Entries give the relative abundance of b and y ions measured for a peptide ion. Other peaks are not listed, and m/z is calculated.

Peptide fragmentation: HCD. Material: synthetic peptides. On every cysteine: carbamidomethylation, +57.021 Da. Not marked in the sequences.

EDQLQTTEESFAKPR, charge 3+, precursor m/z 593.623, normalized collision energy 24
* 175.119=9 [y1]
* 245.077=41 [b2]
* 272.172=57 [y2]
* 353.206=19 [y6++]
* 373.135=123 [b3]
* 400.267=18 [y3]
* 417.727=28 [y7++]
* 471.304=23 [y4]
* 482.248=89 [y8++]
* 486.219=43 [b4]
* 532.772=250 [y9++]
* 583.296=999 [y10++]
* 614.278=16 [b5]
* 618.372=20 [y5]
* 647.325=754 [y11++]
* 703.867=484 [y12++]
* 705.404=33 [y6]
* 767.897=259 [y13++]
* 825.410=35 [y14++]
* 834.447=19 [y7]
* 963.489=16 [y8]
* 1064.537=13 [y9]
* 1165.585=18 [y10]

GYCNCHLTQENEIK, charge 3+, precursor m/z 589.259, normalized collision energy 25
* 147.113=23 [y1]
* 221.092=88 [b2]
* 260.197=37 [y2]
* 380.695=2 [y6++]
* 381.123=31 [b3]
* 389.239=2 [y3]
* 396.631=4 [b6++]
* 431.219=5 [y7++]
* 453.173=5 [b7++]
* 487.761=2 [y8++]
* 503.282=16 [y4]
* 503.697=7 [b8++]
* 556.291=32 [y9++]
* 567.726=3 [b9++]
* 632.325=19 [y5]
* 636.306=62 [y10++]
* 689.269=2 [b11++]
* 693.328=227 [y11++]
* 753.790=11 [b12++]
* 760.384=34 [y6]
* 773.343=999 [y12++]
* 792.255=5 [b6]
* 854.875=5 [y13++]
* 861.431=48 [y7]
* 974.515=23 [y8]
* 1006.387=2 [b8]
* 1111.574=13 [y9]
* 1271.605=2 [y10]

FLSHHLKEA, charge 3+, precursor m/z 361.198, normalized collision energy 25
* 219.098=52 [y2]
* 261.160=70 [b2]
* 299.171=101 [y5++]
* 311.658=10 [b5++]
* 347.193=121 [y3]
* 348.192=14 [b3]
* 367.701=264 [y6++]
* 368.200=100 [b6++]
* 411.217=999 [y7++]
* 432.248=87 [b7++]
* 460.277=89 [y4]
* 467.759=932 [y8++]
* 485.251=7 [b4]
* 496.769=35 [b8++]
* 597.336=264 [y5]
* 622.310=7 [b5]
* 734.394=30 [y6]
* 735.394=19 [b6]
* 821.426=27 [y7]
* 863.489=7 [b7]

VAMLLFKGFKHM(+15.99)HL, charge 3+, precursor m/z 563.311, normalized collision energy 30
* 132.102=166 [y1]
* 171.113=708 [b2]
* 269.161=261 [y2]
* 302.153=223 [b3]
* 415.237=60 [b4]
* 416.196=113 [y3]
* 443.224=30 [y7++]
* 507.271=218 [y8++]
* 528.321=20 [b5]
* 553.255=150 [y4]
* 580.805=439 [y9++]
* 637.347=720 [y10++]
* 681.350=46 [y5]
* 693.889=671 [y11++]
* 759.410=999 [y12++]
* 778.915=27 [b13++]
* 794.928=787 [y13++]
* 828.419=41 [y6]
* 885.440=245 [y7]
* 1013.535=95 [y8]
* 1160.603=81 [y9]
* 1273.687=24 [y10]

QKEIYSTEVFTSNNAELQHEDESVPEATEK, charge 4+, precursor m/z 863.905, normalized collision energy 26
* 147.113=141 [y1]
* 337.671=178 [y6++]
* 377.203=139 [y3]
* 448.240=125 [y4]
* 490.240=342 [b8++]
* 613.309=177 [b10++]
* 674.336=999 [y6]
* 806.378=234 [y14++]
* 850.430=409 [b7]
* 860.436=473 [y8]
* 870.900=244 [y15++]
* 906.418=435 [y16++]
* 963.440=440 [y17++]
* 979.473=363 [b8]
* 1020.461=456 [y18++]
* 1063.977=656 [y19++]
* 1078.542=374 [b9]
* 1114.501=455 [y20++]
* 1188.035=492 [y21++]

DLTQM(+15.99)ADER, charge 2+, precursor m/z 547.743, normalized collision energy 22
* 175.119=39 [y1]
* 229.118=336 [b2]
* 304.162=197 [y2]
* 319.134=2 [y5++]
* 330.166=160 [b3]
* 383.163=136 [y6++]
* 419.188=87 [y3]
* 433.687=999 [y7++]
* 458.225=37 [b4]
* 490.226=236 [y4]
* 490.229=236 [y8++]
* 605.260=63 [b5]
* 637.261=310 [y5]
* 676.297=23 [b6]
* 765.320=254 [y6]
* 791.324=30 [b7]
* 866.367=339 [y7]
* 920.367=8 [b8]

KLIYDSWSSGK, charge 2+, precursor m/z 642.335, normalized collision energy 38
* 147.113=225 [y1]
* 204.134=409 [y2]
* 242.186=245 [b2]
* 291.166=624 [y3]
* 355.270=203 [b3]
* 378.198=999 [y4]
* 518.334=42 [b4]
* 564.278=284 [y5]
* 651.310=479 [y6]
* 720.393=35 [b6]
* 766.337=343 [y7]
* 906.472=10 [b7]
* 929.400=537 [y8]
* 993.504=12 [b8]
* 1042.484=381 [y9]
* 1137.557=16 [b10]
* 1155.568=154 [y10]

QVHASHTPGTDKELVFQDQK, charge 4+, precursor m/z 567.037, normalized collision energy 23
* 147.113=22 [y1]
* 228.134=77 [b2]
* 275.171=330 [y2]
* 330.664=60 [b6++]
* 333.166=19 [y5++]
* 381.188=389 [b7++]
* 390.198=20 [y3]
* 458.225=26 [b9++]
* 501.251=19 [b14+++]
* 502.260=425 [y13+++]
* 518.257=81 [y4]
* 534.274=75 [b15+++]
* 535.942=60 [y14+++]
* 566.263=22 [b11++]
* 583.297=21 [b16+++]
* 630.310=28 [b12++]
* 634.318=27 [y17+++]
* 660.321=78 [b6]
* 664.325=173 [b18+++]
* 665.325=340 [y5]
* 680.004=369 [y18+++]
* 694.831=25 [b13++]
* 704.359=45 [y12++]
* 752.886=999 [y13++]
* 761.369=127 [b7]
* 764.394=168 [y6]
* 803.410=51 [y14++]
* 877.478=64 [y7]

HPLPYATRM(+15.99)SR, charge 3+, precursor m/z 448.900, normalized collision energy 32
* 175.119=111 [y1]
* 235.119=257 [b2]
* 262.151=47 [y2]
* 348.203=70 [b3]
* 369.190=8 [y6++]
* 409.186=14 [y3]
* 445.256=32 [b4]
* 450.721=32 [y7++]
* 499.248=596 [y8++]
* 555.790=182 [y9++]
* 585.790=8 [b10++]
* 604.316=999 [y10++]
* 608.319=34 [b5]
* 679.356=9 [b6]
* 997.488=19 [y8]

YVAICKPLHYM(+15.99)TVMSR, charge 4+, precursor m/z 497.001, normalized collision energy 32
* 175.119=240 [y1]
* 262.151=61 [y2]
* 263.139=342 [b2]
* 334.176=118 [b3]
* 393.191=396 [y3]
* 492.260=204 [y4]
* 513.581=455 [y12+++]
* 520.736=289 [y8++]
* 551.275=380 [y13+++]
* 574.954=999 [y14+++]
* 575.284=497 [b14+++]
* 577.278=97 [y9++]
* 593.308=295 [y5]
* 607.977=175 [y15+++]
* 625.805=928 [y10++]
* 689.852=416 [y11++]
* 740.343=121 [y6]
* 769.867=800 [y12++]
* 826.409=153 [y13++]
* 861.928=52 [y14++]
* 862.422=75 [b14++]
* 903.406=166 [y7]
* 1040.465=63 [y8]
* 1082.582=54 [b9]
* 1250.602=153 [y10]

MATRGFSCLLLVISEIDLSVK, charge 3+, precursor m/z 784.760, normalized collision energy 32
* 147.113=698 [y1]
* 246.181=185 [y2]
* 333.213=332 [y3]
* 446.297=209 [y4]
* 512.739=490 [b9++]
* 561.324=350 [y5]
* 569.281=353 [b10++]
* 625.823=196 [b11++]
* 674.408=262 [y6]
* 775.415=447 [b14++]
* 803.451=351 [y7]
* 890.483=999 [y8]
* 911.386=355 [b8]
* 1003.567=925 [y9]
* 1024.470=721 [b9]
* 1102.635=413 [y10]
* 1137.554=823 [b10]
* 1215.719=314 [y11]
* 1250.638=526 [b11]
* 1349.707=197 [b12]

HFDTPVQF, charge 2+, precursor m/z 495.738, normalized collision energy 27
* 166.086=607 [y1]
* 285.135=118 [b2]
* 294.145=210 [y2]
* 299.635=457 [b5++]
* 349.169=82 [b6++]
* 400.162=78 [b3]
* 413.198=41 [b7++]
* 501.209=705 [b4]
* 598.262=65 [b5]
* 697.330=999 [b6]
* 825.389=238 [b7]